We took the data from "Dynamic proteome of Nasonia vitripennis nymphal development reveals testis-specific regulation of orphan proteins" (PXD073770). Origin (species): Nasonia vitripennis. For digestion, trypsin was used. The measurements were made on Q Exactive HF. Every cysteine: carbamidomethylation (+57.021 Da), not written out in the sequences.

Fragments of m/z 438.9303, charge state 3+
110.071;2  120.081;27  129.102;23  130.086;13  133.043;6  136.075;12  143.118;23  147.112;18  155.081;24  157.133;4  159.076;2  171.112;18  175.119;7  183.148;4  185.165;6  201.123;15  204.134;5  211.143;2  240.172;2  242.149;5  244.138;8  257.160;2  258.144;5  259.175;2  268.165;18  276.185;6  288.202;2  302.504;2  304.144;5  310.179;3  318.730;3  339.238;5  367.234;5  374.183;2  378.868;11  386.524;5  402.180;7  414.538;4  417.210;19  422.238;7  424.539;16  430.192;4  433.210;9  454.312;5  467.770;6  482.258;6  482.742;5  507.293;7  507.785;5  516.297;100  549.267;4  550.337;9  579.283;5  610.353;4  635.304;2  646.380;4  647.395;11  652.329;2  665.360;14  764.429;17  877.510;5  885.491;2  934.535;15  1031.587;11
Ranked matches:
1. IGIPGLVDKFQK, 0.99
Mods: none
Calculated monoisotopic mass: 1313.7707 Da
Precursor mass error: -1.3 ppm
Bonds covered: 9 of 11
Source protein: ATP synthase subunit d, mitochondrial (100120253, A0A7M6UVL4)
Taxon: Nasonia vitripennis
Fragment assignments: 120.081 immonium F; 129.102 y1-H2O; 130.086 y1-NH3; 143.118 a2; 147.112 y1; 155.081 PG internal; 171.112 b2; 183.148 IP-CO internal; 211.143 IP internal; 257.160 y2-H2O; 258.144 y2-NH3; 268.165 GIP internal; 367.234 PGLV internal; 422.238 y3; 467.770 y8²⁺; 482.258 PGLVD internal; 507.293 y9-H2O²⁺; 507.785 y9-NH3²⁺; 516.297 y9²⁺; 550.337 y4; 610.353 PGLVDK internal; 665.360 y5; 764.429 y6; 877.510 y7; 934.535 y8; 1031.587 y9